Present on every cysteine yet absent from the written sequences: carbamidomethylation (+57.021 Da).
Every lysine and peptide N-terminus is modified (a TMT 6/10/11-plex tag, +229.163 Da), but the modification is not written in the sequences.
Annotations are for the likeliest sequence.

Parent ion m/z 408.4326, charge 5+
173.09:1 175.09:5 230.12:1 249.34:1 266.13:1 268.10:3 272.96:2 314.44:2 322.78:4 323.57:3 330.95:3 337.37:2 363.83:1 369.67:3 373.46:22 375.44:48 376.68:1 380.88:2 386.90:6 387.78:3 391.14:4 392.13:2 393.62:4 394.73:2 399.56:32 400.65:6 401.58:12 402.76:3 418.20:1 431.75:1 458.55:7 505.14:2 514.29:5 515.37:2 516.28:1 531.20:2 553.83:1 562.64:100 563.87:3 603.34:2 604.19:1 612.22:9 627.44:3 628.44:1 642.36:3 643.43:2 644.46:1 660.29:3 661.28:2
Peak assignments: 175.09 [y1]; 373.46 [y6^2]; 458.55 [y8^2]; 562.64 [b7^2]; 375.44 [b7^3]; 612.22 [b8^2]; 514.29 [y4-17]; 627.44 [y5-17]; 515.37 [y4-17 iso1]; 628.44 [y5-17 iso1]
Peptide call: HERIENDVATILSRR
Reliability: firm, 99%
PTMs: only the fixed ones | Elemental formula: C83[13C]4H149N28[15N]O27 | Monoisotopic mass: 2037.1282 Da | Precursor error: -0.8 ppm | Matched intensity: 61% | Bonds covered: 4 of 14 | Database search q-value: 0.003 | Protein: Actin-binding protein WASF1 (Wasf1, Q8R5H6) | Residues: 524-538 | Protein's organism: Mus musculus | Precursor neutral mass: 2037.127 Da

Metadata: The sample comes from Mus musculus. Recorded for this sample: strain: C57BL/6J background; material: hippocampus; time: postnatal day 20; extract: total proteome (phospho-enrichment flow-through), high-pH reversed-phase fraction; tmt mix: 5 control and 5 Ndr1/2 double knockout hippocampi; fraction: high-pH fraction 4. The digestion used trypsin. Spectra were recorded on Orbitrap Eclipse using CID fragmentation. MS2 resolution: low (0.5 m/z tolerance).